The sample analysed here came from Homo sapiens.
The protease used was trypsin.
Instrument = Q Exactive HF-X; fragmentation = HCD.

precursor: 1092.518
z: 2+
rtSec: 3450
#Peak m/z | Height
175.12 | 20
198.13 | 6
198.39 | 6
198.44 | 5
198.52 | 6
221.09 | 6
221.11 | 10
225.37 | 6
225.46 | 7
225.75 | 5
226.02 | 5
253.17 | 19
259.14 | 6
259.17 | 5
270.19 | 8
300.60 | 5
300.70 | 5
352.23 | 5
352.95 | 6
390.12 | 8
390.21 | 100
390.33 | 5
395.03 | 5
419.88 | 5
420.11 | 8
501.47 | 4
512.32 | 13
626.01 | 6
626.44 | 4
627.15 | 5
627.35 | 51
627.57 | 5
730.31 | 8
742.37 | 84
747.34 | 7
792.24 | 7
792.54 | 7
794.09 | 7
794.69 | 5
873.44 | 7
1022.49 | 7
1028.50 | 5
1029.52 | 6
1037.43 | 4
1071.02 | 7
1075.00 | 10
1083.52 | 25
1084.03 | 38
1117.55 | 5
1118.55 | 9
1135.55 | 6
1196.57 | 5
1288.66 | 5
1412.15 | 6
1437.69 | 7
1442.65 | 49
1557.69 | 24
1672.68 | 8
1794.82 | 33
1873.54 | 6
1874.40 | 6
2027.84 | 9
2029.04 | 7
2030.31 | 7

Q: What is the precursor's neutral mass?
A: 2183.021 Da, calculated as (m/z − 1.00728) × 2.

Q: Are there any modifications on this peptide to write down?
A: No modification to report.

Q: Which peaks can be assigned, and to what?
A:
ion	m/z
y(1)	175.12
b(2)-NH3	253.17
y(2)-NH3	259.14
b(2)	270.19
y(4)	390.21
b(4)	512.32
b(5)	627.35
y(7)-NH3	730.31
b(6)	742.37
y(7)	747.34
p-H2O(2+)	1083.52
p-H2O(2+) 13C	1084.03
y(10)-H2O	1117.55
y(10)	1135.55
b(10)	1196.57
b(12)	1437.69
y(13)	1442.65
y(14)	1557.69
b(15)	1794.82

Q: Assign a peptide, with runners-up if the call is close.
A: IRIEDDGSYFQINQDGGTR
Assignment confidence: confident, 99%
Also possible: none found

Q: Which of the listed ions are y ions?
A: y1, y4, y7, y10, y13 and y14.